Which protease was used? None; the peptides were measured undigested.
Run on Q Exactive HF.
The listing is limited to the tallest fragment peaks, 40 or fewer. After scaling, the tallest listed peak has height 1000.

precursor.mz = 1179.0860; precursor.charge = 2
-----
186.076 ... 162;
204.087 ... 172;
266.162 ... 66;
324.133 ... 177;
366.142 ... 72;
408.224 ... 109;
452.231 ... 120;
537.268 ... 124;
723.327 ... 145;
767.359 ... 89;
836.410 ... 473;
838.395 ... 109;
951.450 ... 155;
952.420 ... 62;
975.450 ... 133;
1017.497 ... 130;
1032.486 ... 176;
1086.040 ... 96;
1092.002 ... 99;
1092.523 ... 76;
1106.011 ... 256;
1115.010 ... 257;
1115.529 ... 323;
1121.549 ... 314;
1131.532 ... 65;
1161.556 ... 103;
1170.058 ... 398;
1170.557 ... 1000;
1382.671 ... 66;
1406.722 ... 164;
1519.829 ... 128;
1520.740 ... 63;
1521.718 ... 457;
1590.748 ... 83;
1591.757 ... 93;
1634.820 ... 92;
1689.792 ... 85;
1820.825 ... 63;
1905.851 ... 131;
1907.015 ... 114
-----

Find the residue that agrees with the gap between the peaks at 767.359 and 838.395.
The distance between the peaks is 71.036, which fits the residue mass of alanine (A), 71.037.

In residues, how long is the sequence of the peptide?
It contains 20 residues.

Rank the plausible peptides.
DAHKSEVAHRFKDLGEENFK
Probability: 99%

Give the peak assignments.
precursor-NH3++ 1170.557, y7+ 836.410, b13+ 1521.718, precursor-H2O++ 1170.058, y19++ 1121.549, b19++ 1106.011, b3+ 324.133, b18++ 1032.486, b12+ 1406.722, y8+ 951.450, y6+ 723.327, b9+ 975.450, y4+ 537.268, b4+ 452.231, b8+ 838.395, y3+ 408.224, y18++ 1086.040, b14+ 1634.820, b7+ 767.359, internal HK 266.162, y11+ 1382.671

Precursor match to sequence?
The calculated m/z is 1179.0853, so the error is +0.6 ppm.

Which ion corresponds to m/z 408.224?
m/z 408.224 is identified as y3+, representing the last 3 residues (NFK), charge 1+.

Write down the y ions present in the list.
y3, y4, y6, y7, y8, y11, y18 and y19.